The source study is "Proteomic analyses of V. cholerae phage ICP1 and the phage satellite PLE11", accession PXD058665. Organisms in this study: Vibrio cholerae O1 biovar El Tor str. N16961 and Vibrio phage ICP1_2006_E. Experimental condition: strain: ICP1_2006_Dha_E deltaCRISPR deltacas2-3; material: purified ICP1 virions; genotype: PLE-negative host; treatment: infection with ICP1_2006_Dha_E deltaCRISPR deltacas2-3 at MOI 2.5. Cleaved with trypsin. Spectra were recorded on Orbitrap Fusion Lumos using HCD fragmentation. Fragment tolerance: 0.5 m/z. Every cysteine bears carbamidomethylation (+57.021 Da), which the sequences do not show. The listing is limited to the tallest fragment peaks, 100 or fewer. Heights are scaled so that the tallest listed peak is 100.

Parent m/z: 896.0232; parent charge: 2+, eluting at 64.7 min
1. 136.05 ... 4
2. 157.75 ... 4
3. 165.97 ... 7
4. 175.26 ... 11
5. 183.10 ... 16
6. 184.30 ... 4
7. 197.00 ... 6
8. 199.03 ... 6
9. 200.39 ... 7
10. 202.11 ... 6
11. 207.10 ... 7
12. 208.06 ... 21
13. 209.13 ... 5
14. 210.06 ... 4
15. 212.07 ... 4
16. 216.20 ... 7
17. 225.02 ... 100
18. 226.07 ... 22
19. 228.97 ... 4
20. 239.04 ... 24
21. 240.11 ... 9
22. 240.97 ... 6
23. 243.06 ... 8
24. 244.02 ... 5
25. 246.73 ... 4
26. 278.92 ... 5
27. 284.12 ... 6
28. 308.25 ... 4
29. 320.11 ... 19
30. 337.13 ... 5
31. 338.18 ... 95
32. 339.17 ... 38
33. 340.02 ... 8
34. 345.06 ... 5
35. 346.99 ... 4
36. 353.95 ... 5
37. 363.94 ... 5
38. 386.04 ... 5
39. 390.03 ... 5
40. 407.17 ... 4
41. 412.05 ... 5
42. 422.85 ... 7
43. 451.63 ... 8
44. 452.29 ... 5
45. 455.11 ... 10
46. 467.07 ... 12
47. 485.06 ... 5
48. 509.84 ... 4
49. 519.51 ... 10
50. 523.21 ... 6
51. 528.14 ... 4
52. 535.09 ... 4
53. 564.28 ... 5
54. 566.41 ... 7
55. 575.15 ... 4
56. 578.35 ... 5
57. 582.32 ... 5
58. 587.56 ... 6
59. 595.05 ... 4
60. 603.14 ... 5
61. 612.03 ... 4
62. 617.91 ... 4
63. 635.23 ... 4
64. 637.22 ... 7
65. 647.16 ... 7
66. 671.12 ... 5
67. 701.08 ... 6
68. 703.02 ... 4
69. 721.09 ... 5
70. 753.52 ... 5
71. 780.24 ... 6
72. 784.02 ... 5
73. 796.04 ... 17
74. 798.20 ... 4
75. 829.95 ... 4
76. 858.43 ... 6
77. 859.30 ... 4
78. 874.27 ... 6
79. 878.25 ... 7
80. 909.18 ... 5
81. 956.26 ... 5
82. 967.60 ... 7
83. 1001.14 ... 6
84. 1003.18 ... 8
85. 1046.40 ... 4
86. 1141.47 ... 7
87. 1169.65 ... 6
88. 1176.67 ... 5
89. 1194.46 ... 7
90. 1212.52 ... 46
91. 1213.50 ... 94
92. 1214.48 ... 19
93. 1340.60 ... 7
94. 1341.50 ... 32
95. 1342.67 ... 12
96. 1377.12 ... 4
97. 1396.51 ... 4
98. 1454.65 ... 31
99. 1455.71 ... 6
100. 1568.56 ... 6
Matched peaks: 175.26: y1, 1212.52: y12, 225.02: b2, 338.18: b3, 207.10: b2-H2O, 208.06: b2-NH3, 320.11: b3-H2O, 1213.50: b11-H2O, 197.00: a2, 1214.48: b11-H2O isotope
Proposed peptide: SHLIKPLQQVSGTLGGR
Reliability: 0.99
Modifications: none; Formula: C78H135N25O23; Monoisotopic mass: 1790.0163 Da; Error: +8.7 ppm; Explained intensity: 39%; Neutral mass: 1790.032 Da; Stretches of unproven order: S1-H2, I4-K5, P6-G16